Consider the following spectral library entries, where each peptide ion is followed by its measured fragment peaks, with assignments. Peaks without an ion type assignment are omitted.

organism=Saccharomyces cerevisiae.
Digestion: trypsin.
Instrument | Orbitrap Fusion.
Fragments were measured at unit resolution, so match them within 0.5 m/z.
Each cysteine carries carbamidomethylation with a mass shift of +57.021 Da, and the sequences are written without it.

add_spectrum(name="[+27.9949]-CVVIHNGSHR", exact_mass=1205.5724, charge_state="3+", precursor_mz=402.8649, masses=[175.16, 189.04, 260.10, 288.14, 367.35, 387.06, 460.41, 509.97, 570.30], heights=[7, 8, 10, 20, 28, 47, 100, 20, 7], annotation=["y1", "b1", "a2", "b2", "b6-H2O^2", "b3", "y8^2", "y9^2", "y5"])
Match confidence: probable